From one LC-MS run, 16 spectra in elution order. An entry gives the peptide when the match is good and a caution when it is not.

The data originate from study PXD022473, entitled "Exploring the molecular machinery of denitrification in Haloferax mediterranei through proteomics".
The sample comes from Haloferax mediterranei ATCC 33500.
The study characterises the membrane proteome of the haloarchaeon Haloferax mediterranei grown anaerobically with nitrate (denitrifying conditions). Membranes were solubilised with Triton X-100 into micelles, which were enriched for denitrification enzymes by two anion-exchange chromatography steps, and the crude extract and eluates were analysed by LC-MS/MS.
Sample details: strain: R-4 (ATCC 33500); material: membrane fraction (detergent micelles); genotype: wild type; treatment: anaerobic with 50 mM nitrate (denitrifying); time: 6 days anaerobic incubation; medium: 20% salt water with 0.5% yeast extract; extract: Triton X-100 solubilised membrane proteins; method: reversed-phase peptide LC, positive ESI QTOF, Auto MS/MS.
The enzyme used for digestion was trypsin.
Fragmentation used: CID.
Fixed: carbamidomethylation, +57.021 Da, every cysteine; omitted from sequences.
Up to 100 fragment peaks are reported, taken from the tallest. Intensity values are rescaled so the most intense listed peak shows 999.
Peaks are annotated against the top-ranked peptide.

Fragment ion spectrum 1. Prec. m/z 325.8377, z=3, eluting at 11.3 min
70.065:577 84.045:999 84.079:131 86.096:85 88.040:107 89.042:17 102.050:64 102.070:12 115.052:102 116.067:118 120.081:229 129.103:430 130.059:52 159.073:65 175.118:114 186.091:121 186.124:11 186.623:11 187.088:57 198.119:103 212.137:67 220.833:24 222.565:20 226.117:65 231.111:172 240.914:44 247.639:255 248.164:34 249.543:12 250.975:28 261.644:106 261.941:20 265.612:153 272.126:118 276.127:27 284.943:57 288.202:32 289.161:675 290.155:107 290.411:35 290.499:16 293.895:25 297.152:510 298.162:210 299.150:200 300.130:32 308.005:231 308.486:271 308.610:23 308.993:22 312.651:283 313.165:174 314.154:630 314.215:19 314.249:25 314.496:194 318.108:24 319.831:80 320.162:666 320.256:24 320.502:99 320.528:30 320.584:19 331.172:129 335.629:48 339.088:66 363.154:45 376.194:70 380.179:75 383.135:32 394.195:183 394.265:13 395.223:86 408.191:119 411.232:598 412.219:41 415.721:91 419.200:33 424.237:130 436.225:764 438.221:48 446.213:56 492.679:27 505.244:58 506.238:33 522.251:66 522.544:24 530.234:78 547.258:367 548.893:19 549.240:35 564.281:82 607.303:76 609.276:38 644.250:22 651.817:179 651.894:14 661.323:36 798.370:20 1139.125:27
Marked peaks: 175.118 y1 | 289.161 y2 | 436.225 y3 | 564.281 y4 | 331.172 y5^2 | 395.223 y6^2 | 412.219 b4 | 419.200 y3-NH3 | 547.258 y4-NH3 | 297.152 b3-H2O | 319.831 precursor-H2O^3 | 320.162 precursor-NH3^3 | 411.232 int(GKPQ) | 70.065 imm P | 84.045 imm E-H2O | 84.079 imm K-NH3 | 120.081 imm F
Match: EGKPQFNR
Confidence: 95%
Elemental formula: C42H66N14O13 | Protein match: Large ribosomal subunit protein eL32 (rpl32, I3R7P2) | Protein's organism: Haloferax mediterranei

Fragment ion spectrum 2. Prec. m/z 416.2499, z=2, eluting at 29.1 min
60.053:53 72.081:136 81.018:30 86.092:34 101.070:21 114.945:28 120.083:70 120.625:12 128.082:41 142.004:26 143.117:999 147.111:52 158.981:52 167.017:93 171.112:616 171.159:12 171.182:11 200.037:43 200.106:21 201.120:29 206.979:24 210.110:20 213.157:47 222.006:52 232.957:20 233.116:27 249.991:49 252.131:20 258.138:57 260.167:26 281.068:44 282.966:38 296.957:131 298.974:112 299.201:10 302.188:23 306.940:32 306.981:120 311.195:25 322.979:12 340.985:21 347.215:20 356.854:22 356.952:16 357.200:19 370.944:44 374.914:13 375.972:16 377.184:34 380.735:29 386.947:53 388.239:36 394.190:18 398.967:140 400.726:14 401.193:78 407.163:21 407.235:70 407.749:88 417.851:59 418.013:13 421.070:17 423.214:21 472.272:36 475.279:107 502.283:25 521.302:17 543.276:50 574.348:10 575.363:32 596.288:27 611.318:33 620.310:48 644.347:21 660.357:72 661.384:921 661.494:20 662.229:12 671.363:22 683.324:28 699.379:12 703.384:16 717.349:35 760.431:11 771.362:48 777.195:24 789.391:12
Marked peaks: 147.111 y1 | 475.279 y4 | 574.348 y5 | 661.384 y6 | 380.735 y7^2 | 171.112 b2 | 258.138 b3 | 644.347 y6-NH3 | 143.117 a2 | 407.235 precursor-H2O^2 | 201.120 int(SL) | 72.081 imm V | 101.070 imm Q
Match: AVSVSLQK
Confidence: 30%
Next best: another sequence or form [70%]

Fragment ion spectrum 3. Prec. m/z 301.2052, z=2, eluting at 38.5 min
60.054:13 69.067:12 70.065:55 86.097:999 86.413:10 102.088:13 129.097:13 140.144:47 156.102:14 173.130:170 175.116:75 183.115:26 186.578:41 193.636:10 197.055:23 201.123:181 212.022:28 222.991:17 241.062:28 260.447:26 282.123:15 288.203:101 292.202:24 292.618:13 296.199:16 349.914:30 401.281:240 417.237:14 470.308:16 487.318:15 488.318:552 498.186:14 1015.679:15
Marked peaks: -
Match: unidentified

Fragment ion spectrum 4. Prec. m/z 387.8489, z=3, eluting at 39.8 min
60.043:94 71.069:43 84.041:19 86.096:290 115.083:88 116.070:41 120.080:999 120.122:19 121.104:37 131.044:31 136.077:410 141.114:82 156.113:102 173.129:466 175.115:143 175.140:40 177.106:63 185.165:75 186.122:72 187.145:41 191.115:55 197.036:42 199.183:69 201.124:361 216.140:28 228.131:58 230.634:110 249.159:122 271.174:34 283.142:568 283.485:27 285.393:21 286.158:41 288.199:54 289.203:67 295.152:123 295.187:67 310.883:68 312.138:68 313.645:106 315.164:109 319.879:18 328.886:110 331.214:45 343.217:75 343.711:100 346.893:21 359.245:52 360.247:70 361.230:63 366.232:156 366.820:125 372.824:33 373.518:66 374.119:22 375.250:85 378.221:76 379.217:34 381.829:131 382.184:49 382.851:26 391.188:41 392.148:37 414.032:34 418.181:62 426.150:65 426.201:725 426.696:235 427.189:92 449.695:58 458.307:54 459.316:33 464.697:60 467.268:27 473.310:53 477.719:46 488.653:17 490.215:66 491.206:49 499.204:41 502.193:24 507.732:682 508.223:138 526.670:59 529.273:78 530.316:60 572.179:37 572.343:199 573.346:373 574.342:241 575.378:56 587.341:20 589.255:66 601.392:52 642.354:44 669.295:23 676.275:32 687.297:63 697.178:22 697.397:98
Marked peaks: 175.115 y1 | 331.214 y2 | 230.634 y3^2 | 295.152 y4^2 | 426.201 y6^2 | 507.732 y7^2 | 687.297 y5-NH3 | 283.142 a2 | 374.119 int(DEE) | 120.080 imm F | 136.077 imm Y
Match: FYFDEERR
Confidence: 60%
Next best: another sequence or form [40%]

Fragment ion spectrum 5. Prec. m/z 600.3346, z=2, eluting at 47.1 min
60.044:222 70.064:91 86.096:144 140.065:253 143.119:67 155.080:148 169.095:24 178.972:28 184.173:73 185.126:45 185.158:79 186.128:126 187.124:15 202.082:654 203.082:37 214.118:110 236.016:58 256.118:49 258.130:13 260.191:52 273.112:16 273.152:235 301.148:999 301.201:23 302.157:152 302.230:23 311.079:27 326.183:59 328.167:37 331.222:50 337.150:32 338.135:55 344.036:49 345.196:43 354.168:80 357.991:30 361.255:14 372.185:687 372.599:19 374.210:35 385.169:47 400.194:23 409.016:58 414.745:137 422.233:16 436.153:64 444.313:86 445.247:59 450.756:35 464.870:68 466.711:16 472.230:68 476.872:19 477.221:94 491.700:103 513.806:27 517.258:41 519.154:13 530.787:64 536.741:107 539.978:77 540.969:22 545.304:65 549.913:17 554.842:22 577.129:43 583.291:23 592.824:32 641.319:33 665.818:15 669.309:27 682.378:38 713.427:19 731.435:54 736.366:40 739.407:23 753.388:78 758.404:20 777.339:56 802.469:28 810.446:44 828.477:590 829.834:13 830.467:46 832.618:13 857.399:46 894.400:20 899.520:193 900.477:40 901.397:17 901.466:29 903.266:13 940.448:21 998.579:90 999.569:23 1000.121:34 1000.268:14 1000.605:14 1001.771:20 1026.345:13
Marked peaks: -
Match: not identified

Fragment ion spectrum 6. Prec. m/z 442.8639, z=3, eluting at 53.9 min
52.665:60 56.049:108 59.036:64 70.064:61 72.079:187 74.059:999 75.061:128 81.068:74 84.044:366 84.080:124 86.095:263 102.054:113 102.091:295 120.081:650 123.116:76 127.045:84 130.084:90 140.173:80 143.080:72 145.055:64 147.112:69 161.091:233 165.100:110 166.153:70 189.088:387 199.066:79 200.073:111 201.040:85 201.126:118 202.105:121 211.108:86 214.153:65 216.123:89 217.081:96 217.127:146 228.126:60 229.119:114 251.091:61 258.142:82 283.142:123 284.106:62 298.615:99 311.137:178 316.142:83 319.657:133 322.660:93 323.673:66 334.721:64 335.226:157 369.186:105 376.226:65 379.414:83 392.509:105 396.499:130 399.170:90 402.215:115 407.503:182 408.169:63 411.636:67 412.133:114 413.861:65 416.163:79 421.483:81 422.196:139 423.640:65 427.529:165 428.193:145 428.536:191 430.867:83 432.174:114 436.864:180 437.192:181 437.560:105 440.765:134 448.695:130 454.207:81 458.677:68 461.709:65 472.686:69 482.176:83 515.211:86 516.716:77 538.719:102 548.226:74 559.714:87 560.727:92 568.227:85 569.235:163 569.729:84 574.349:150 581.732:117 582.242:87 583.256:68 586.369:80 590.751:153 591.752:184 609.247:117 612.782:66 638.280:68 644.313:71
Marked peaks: -
Match: no confident match

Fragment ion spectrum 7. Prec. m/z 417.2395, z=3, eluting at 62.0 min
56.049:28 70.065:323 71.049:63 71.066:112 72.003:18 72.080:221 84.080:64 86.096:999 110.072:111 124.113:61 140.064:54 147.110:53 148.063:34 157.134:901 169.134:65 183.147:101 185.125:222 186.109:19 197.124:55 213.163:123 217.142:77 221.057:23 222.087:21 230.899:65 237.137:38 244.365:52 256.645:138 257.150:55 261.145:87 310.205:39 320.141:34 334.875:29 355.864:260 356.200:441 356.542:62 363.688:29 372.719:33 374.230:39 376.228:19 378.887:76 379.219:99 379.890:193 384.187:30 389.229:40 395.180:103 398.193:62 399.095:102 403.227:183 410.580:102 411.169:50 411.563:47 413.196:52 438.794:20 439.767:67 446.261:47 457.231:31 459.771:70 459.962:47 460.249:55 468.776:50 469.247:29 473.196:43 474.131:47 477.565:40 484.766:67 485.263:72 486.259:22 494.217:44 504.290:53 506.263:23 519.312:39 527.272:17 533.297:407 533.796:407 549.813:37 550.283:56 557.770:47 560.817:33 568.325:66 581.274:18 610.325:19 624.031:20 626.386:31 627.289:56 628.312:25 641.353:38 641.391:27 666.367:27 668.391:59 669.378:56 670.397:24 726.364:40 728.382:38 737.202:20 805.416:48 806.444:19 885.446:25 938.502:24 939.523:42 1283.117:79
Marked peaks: -
Match: no confident match

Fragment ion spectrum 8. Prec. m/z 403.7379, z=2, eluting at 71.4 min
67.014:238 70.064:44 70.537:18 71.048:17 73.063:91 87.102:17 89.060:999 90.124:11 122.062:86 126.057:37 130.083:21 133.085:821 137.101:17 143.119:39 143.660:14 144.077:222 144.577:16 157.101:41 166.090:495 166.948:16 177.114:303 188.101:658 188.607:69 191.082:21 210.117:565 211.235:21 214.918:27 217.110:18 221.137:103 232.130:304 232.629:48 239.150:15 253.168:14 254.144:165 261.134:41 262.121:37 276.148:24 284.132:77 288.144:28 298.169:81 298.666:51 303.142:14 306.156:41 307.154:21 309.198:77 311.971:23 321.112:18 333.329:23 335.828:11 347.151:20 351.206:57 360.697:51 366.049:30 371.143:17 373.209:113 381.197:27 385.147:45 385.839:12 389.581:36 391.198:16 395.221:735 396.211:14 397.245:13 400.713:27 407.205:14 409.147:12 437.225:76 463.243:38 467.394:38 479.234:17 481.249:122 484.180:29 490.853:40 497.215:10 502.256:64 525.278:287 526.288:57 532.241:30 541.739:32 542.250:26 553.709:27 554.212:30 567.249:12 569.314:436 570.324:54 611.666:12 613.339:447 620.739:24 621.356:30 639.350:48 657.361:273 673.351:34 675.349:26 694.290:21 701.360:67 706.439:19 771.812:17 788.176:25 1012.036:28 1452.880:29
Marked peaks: -
Match: unknown

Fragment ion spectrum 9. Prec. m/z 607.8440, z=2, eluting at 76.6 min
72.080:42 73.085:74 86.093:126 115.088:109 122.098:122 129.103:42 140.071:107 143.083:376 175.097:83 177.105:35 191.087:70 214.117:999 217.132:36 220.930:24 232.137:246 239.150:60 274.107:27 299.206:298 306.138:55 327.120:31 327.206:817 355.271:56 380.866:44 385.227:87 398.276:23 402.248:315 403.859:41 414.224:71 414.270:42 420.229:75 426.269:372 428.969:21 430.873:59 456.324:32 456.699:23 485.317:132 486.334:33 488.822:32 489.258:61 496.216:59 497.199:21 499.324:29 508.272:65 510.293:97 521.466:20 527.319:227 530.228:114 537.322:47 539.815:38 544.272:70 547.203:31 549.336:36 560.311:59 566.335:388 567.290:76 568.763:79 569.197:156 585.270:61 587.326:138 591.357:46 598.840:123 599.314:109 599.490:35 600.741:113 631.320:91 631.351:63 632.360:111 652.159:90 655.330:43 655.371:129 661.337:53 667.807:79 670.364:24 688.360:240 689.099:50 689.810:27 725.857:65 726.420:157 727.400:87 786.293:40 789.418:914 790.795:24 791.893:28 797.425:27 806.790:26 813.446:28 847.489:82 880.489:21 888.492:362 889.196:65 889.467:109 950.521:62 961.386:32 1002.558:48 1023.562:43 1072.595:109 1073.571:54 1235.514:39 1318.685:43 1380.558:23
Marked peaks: -
Match: none found

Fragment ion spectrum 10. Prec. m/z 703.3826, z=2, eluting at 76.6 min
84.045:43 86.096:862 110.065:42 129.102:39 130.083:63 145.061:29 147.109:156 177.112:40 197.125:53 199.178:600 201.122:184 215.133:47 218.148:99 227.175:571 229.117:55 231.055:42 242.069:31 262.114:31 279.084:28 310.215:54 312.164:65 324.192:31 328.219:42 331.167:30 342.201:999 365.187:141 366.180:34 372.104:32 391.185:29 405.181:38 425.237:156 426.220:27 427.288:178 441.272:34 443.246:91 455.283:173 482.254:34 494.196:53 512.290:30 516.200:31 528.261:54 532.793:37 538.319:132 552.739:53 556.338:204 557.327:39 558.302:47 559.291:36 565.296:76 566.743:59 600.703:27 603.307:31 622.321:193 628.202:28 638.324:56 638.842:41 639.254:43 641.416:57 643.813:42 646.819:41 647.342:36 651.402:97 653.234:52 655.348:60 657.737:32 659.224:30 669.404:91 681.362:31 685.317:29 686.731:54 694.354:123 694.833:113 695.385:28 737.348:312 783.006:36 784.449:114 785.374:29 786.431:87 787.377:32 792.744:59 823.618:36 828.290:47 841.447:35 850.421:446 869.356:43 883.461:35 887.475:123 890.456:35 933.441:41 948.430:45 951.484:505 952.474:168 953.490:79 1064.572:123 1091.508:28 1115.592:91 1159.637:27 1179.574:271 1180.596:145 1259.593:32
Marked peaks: 218.148 y2 | 365.187 y3 | 565.296 y5 | 622.321 y6 | 737.348 y7 | 850.421 y8 | 951.484 y9 | 1064.572 y10 | 532.793 y10^2 | 1179.574 y11 | 227.175 b2 | 342.201 b3 | 455.283 b4 | 556.338 b5 | 784.449 b7 | 129.102 y1-H2O | 201.122 y2-NH3 | 786.431 y8-CH4SO | 887.475 y9-CH4SO | 1115.592 y11-CH4SO | 638.324 y12-NH3^2 | 324.192 b3-H2O | 538.319 b5-H2O | 651.402 b6-H2O | 199.178 a2 | 427.288 a4 | 145.061 int(GS) | 229.117 int(LD) | 328.219 int(ITL) | 405.181 int(GSIM(ox)) | 443.246 int(LDIT) | 86.096 imm L/I
Match: LLDITLDGSIM(ox)AK
Confidence: 99%
Elemental formula: C61H108N14O21S | Protein match: AIM24 family protein (HFX_1448, I3R4J6) | Protein's organism: Haloferax mediterranei

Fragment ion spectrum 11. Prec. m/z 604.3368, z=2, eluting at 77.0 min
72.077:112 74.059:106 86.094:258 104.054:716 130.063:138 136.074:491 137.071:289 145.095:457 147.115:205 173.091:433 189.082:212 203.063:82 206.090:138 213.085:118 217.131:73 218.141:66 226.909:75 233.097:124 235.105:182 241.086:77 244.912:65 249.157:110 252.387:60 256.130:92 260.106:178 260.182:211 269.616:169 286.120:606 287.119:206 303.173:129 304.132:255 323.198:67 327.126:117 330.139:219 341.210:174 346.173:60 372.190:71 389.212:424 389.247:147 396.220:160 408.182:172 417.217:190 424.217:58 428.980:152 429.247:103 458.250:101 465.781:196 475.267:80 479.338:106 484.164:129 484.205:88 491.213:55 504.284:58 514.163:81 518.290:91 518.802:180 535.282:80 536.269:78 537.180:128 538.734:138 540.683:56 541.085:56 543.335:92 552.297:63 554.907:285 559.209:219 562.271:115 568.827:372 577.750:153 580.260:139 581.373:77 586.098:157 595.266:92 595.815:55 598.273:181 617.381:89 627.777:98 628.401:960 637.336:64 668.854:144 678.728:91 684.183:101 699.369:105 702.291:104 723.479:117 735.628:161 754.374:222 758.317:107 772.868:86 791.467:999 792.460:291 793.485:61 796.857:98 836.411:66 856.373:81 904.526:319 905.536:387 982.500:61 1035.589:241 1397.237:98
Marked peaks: 147.115 y1 | 628.401 y6 | 791.467 y7 | 1035.589 y9 | 518.290 y9^2 | 568.827 y10^2 | 173.091 b2 | 304.132 b3 | 417.217 b4 | 286.120 b3-H2O | 562.271 b5-H2O | 145.095 a2 | 256.130 int(PAS) | 74.059 imm T | 86.094 imm L/I | 104.054 imm M | 136.074 imm Y
Match: ATMLYPASILK
Confidence: 50%
Next best: another sequence or form [50%]

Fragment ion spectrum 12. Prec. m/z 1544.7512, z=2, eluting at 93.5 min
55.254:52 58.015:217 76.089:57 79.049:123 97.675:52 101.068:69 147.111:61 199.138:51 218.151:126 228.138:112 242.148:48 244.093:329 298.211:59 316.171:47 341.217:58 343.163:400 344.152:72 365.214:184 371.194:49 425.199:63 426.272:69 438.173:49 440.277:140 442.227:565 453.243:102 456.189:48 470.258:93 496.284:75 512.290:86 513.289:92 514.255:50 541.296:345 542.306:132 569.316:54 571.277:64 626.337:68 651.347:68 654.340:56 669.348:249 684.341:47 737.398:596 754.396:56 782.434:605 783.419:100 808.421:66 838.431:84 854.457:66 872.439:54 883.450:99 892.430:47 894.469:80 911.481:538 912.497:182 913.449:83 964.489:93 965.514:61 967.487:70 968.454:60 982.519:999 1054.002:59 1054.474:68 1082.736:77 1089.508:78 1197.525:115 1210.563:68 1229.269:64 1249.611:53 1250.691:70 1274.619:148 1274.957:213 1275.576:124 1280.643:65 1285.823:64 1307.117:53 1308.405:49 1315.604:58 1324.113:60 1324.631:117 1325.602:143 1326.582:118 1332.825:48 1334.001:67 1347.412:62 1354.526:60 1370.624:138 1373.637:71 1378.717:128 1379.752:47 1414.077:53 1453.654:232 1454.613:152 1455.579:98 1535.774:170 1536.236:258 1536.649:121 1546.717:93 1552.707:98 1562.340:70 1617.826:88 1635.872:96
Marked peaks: 147.111 y1 | 218.151 y2 | 365.214 y3 | 512.290 y4 | 737.398 y6 | 838.431 y7 | 967.487 y8 | 1197.525 y10 | 1325.602 y11 | 1453.654 y13 | 1552.707 y14 | 1054.002 y20^2 | 1089.508 y21^2 | 1210.563 y23^2 | 1274.619 y24^2 | 244.093 b2 | 343.163 b3 | 442.227 b4 | 541.296 b5 | 669.348 b6 | 782.434 b7 | 911.481 b8 | 982.519 b9 | 1378.717 b13 | 1635.872 b16 | 968.454 y18-NH3^2 | 425.199 b4-NH3 | 651.347 b6-H2O | 894.469 b8-NH3 | 1617.826 b16-H2O | 1535.774 precursor-H2O^2 | 1536.236 precursor-NH3^2 | 242.148 int(QI) | 298.211 int(VVV) | 341.217 int(VQI) | 371.194 int(QIE) | 426.272 int(QVVV) | 470.258 int(VQIE)
Match: DQVVVQIEAPGLEGTVGAQDDETPQFFAK
Confidence: 99%
Elemental formula: C136H210N34O48 | Protein match: PGF-CTERM sorting domain-containing protein (HFX_2459, I3R7D4) | Protein's organism: Haloferax mediterranei

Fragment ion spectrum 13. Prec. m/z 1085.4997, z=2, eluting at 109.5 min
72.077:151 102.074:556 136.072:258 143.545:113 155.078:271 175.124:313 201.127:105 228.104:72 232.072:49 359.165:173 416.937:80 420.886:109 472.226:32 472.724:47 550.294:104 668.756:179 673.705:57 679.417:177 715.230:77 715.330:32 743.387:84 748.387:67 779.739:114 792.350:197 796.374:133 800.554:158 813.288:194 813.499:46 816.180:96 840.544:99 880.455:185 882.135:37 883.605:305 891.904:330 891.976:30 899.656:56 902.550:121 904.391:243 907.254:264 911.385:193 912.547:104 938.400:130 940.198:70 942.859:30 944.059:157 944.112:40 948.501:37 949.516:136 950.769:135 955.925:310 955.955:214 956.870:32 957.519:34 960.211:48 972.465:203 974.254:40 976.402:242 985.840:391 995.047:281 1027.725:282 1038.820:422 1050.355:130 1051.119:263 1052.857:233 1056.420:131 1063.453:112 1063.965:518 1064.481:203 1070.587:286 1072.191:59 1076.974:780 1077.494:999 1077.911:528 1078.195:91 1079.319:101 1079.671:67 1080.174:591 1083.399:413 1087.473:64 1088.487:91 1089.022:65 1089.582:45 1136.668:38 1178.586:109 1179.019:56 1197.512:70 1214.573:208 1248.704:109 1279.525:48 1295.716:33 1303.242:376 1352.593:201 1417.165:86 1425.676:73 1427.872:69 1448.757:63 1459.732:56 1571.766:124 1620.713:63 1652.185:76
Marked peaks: -
Match: not identified

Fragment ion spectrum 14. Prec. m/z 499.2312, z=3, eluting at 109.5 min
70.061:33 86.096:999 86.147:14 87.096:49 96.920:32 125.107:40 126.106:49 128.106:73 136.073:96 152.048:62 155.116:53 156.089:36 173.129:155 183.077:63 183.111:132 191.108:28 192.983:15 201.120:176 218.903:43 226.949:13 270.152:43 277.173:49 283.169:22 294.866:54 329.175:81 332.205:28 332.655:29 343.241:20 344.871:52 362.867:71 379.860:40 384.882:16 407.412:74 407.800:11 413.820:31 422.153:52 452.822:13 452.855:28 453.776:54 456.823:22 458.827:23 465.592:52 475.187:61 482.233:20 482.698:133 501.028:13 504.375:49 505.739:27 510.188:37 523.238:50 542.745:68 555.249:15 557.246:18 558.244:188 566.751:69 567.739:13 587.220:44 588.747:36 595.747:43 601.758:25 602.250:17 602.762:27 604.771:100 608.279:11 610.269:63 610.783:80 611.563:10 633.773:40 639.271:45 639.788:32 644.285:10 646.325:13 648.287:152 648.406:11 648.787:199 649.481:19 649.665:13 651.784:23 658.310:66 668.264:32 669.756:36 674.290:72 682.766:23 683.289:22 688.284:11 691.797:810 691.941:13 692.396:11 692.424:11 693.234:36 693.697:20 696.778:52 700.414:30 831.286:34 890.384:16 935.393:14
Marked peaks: -
Match: none found

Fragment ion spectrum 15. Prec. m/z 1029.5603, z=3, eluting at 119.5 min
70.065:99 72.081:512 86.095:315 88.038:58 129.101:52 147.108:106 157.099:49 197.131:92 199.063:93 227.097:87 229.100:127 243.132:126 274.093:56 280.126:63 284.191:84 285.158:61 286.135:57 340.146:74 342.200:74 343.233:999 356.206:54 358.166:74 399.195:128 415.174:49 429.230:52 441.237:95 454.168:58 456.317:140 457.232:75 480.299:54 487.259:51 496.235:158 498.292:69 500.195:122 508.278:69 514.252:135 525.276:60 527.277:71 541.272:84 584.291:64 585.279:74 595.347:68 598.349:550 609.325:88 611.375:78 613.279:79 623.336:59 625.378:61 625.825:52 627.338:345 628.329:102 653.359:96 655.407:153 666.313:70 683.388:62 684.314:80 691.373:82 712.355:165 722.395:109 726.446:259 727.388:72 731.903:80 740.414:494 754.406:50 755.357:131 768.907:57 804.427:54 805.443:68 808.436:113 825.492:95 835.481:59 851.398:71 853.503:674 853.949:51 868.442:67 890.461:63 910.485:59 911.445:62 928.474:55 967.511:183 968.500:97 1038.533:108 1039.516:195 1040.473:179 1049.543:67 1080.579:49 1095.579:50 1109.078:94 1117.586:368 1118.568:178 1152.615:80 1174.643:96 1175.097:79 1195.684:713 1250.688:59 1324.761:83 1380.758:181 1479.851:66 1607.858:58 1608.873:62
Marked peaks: 343.233 y3 | 456.317 y4 | 655.407 y6 | 726.446 y7 | 1195.684 y11 | 598.349 y11^2 | 1380.758 y13 | 1479.851 y14 | 1117.586 y22^2 | 243.132 b2 | 358.166 b3 | 457.232 b4 | 514.252 b5 | 627.338 b6 | 740.414 b7 | 853.503 b8 | 1607.858 b16 | 129.101 y1-H2O | 731.903 y14-NH3^2 | 1109.078 y22-NH3^2 | 340.146 b3-H2O | 496.235 b5-H2O | 609.325 b6-H2O | 722.395 b7-H2O | 835.481 b8-H2O | 157.099 int(VG) | 229.100 int(PM) | 399.195 int(QAAQ) | 441.237 int(LPET) | 500.195 int(PETGD) | 613.279 int(PETGDL) | 70.065 imm P | 72.081 imm V | 86.095 imm L/I | 88.038 imm D | 1608.873 b16+i
Match: ELDVGILLPETGDLAAVGQPMIQAAQIPVK
Confidence: 90%
Elemental formula: C138H232N34O43S

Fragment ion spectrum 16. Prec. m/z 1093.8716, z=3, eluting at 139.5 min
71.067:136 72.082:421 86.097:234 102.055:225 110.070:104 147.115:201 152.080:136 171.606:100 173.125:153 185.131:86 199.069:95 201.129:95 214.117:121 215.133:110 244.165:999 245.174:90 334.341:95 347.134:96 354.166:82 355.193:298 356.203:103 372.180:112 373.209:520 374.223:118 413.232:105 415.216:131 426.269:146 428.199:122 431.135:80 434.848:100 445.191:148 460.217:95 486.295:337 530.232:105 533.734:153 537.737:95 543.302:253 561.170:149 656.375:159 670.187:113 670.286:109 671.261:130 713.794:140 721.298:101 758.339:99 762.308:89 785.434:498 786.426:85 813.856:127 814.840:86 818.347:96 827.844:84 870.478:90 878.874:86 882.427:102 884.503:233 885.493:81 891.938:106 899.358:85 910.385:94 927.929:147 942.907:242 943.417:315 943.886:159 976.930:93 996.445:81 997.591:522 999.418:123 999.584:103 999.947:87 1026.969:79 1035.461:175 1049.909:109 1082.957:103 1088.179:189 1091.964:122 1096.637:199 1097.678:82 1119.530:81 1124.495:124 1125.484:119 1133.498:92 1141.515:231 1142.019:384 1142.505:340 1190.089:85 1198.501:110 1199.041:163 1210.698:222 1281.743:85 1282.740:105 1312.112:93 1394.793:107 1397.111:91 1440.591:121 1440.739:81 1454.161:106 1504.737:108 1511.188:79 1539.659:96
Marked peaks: -
Match: no confident match
A peptide near this m/z would explain some peaks: VTEDSHVLDEGEEVSEELANVLVELGIEPK, 3+, precursor 1093.54. Ions: 244.165 y2 | 373.209 y3 | 445.191 b4 | 486.295 y4 | 884.503 y8 | 997.591 y9 | 1210.698 y11 | 1281.743 y12